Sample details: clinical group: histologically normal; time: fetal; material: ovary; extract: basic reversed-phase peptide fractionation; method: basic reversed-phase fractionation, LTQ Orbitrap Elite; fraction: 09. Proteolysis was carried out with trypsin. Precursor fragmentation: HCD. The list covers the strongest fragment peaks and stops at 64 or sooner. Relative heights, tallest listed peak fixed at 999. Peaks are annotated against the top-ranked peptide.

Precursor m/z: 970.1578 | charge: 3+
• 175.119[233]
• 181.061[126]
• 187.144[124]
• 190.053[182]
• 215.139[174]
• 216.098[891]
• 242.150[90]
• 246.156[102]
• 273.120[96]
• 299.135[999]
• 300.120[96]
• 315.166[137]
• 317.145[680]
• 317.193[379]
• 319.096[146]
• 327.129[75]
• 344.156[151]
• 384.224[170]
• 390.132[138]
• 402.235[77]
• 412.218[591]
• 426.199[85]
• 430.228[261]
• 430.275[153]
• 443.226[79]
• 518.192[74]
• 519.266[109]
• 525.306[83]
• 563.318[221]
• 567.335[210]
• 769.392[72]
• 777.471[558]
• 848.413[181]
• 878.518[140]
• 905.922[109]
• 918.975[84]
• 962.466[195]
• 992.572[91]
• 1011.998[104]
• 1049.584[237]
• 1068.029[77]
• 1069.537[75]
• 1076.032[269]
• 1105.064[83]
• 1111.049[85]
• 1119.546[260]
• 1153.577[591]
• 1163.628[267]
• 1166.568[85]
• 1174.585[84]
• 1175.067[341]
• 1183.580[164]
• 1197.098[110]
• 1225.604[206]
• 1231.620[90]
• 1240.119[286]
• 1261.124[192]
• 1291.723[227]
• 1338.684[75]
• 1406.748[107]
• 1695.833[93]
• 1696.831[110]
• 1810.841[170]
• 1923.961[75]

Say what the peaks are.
{"y1+ +R": 175.119, "y2+ +A": 246.156, "y3+ +A": 317.193, "y4+ +I": 430.275, "y5+ +H": 567.335, "y7+ +PL": 777.471, "y8+ +T": 878.518, "y9+ +N": 992.572, "y10+ +G": 1049.584, "y11+ +N": 1163.628, "y12+ +K": 1291.723, "y13+ +D": 1406.748, "y15+ +C(cam)E": 1695.833, "y15++": 848.413, "y16+ +D": 1810.841, "y16++": 905.922, "y17++ +I": 962.466, "y18++ +V": 1011.998, "y20++ +GA": 1076.032, "y21++ +S": 1119.546, "y22++ +Q": 1183.580, "b2+ +SQ": 216.098, "b3+ +T": 317.145, "b4+ +I": 430.228, "y22-NH3++": 1175.067, "y25-NH3++": 1338.684, "b3-H2O+": 299.135, "b3-NH3+": 300.120, "b4-H2O+": 412.218, "a4+": 402.235, "int(TI-CO)": 187.144, "int(TI)": 215.139, "int(IQ)": 242.150, "int(QSG)": 273.120, "int(SGAV)": 315.166, "int(QSGA)": 344.156, "int(IDC(cam)E)": 518.192, "y15+ 13C": 1696.831}

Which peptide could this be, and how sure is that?
SQTIIQSGAVIDC(cam)EDKNGNTPLHIAAR, probability 99%